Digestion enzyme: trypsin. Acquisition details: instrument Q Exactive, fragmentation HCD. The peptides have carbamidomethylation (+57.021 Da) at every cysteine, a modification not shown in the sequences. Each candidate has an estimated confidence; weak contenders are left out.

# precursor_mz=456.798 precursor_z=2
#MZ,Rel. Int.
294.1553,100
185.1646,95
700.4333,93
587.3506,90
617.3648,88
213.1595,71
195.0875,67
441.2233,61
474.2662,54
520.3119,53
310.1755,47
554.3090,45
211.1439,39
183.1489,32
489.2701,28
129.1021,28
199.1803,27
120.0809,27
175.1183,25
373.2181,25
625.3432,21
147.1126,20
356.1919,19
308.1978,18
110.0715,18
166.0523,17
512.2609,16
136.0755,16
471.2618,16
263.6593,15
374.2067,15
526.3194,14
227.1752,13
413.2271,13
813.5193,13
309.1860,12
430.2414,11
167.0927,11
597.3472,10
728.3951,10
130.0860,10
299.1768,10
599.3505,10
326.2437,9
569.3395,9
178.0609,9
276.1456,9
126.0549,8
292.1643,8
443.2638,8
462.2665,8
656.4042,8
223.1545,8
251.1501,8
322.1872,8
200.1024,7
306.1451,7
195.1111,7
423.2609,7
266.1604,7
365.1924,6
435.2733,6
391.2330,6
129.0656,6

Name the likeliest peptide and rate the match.
VLILTPTR
Match confidence: 0.99
Close rivals: none

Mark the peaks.
175.12 -> y1; 185.16 -> a2; 213.16 -> b2; 326.24 -> b3; 356.19 -> y3-NH3; 373.22 -> y3; 474.27 -> y4; 569.34 -> y5-H2O; 587.35 -> y5; 700.43 -> y6; 813.52 -> y7

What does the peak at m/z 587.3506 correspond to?
For m/z 587.3506, the assignment is y5: the last 5 residues (LTPTR), charge 1+.

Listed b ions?
b2 and b3.